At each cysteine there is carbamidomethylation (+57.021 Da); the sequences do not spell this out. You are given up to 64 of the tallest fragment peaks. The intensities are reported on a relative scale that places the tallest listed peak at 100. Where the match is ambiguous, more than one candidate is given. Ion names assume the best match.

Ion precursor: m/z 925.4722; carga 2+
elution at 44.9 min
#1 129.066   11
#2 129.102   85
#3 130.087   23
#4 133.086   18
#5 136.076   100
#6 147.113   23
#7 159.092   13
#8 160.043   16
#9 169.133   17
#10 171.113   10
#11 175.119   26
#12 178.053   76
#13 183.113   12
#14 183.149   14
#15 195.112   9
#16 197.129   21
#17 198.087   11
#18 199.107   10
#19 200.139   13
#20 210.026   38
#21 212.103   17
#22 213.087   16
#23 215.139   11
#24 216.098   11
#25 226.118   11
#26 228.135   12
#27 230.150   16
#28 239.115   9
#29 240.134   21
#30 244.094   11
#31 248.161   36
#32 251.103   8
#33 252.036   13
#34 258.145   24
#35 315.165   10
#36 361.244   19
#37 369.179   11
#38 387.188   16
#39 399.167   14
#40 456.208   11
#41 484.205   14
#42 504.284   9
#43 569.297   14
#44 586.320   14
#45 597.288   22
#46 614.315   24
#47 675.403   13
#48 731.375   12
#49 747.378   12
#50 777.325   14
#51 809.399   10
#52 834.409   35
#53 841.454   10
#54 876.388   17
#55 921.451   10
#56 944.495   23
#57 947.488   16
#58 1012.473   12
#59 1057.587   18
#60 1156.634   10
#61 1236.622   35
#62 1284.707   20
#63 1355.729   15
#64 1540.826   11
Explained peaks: [(147.113, "y(1) +K"), (248.161, "y(2) +T"), (361.244, "y(3) +I"), (675.403, "y(6) +SQV"), (1236.622, "y(10)"), (258.145, "b(2) +KE"), (387.188, "b(3) +E"), (614.315, "b(5) +NL"), (1012.473, "b(8) +PDW"), (129.102, "y(1)-H2O"), (130.087, "y(1)-NH3"), (240.134, "b(2)-H2O"), (369.179, "b(3)-H2O"), (484.205, "b(4)-NH3"), (597.288, "b(5)-NH3"), (230.150, "a(2)"), (586.320, "a(5)"), (315.165, "internal-SQV"), (399.167, "internal-PDW"), (777.325, "internal-PDWYSQ"), (136.076, "Y immonium"), (159.092, "W immonium")]
Peptide: KEENLPDWYSQVITK
ID confidence: firm
Formula: C84H128N20O27
Theoretical neutral mass: 1848.9258 Da
Backbone bonds with an ion: 8 of 14
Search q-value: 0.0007
Order not fixed by the main ion series: K1-E2, N4-L5, P6-W8, S10-V12

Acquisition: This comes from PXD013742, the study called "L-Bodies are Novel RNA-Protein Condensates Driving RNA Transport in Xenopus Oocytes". The sample was taken from Xenopus laevis. Sample conditions: material: oocyte lysate, cross-linked, size-exclusion void-volume fractions; time: stage II oocyte. Protein digestion was performed with trypsin. Instrument for these spectra: Q Exactive.